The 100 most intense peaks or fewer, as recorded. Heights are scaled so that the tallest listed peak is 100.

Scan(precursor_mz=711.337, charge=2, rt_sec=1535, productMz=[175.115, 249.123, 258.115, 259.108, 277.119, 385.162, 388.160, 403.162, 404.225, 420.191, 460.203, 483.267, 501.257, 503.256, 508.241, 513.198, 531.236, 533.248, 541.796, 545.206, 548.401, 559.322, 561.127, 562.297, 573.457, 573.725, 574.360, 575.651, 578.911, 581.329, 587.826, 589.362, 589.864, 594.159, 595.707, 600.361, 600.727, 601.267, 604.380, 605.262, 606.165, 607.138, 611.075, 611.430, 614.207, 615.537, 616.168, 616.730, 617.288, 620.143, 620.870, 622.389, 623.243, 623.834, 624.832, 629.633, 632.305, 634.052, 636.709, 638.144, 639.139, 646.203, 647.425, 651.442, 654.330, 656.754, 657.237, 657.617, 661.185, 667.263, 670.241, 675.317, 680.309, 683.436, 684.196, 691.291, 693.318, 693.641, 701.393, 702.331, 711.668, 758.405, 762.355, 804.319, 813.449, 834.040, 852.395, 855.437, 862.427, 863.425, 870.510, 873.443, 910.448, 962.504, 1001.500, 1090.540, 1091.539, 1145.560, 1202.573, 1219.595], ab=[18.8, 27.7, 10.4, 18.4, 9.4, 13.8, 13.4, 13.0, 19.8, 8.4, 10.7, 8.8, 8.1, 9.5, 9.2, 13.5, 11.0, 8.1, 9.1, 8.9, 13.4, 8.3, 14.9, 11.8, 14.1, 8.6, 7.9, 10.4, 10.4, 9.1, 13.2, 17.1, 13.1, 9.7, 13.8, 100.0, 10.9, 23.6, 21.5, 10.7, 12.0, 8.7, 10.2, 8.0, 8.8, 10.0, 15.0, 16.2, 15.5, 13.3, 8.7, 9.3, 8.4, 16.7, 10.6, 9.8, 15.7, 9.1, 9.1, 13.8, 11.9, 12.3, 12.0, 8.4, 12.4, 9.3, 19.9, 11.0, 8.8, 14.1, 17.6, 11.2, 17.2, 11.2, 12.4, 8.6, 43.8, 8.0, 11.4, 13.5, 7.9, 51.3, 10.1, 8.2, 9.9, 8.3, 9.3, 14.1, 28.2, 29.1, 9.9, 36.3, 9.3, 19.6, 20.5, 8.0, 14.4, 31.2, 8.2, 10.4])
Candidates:
1. EFGSQDGTPVGTAR - 90%
Molecular formula: C59H92N18O23 | Explained intensity: 20% | Cleavages seen: 6 of 13 | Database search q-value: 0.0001 | Source protein: Uncharacterized protein (TGME49_234230, S8EWV4) | Position in protein: 714-727 | Residues whose order the peaks leave open: E1-F2, G3-S4, T8-V10, G11-R14
Fragment ions: y4 = 404.225, y7 = 701.393, y8 = 758.405, y9 = 873.443, y10 = 1001.500, y10(2+) = 501.257, y12 = 1145.560, b2 = 277.119, y9-H2O = 855.437, b2-H2O = 259.108, b4-H2O = 403.162, b8-H2O = 804.319, a2 = 249.123, p-H2O(2+) = 702.331

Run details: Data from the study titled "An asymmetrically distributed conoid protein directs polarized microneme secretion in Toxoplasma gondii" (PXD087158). The material is from Toxoplasma gondii ME49. The sample: extract: streptavidin enrichment of biotinylated proteins, in-gel tryptic digest. The peptides come from proteins digested with trypsin.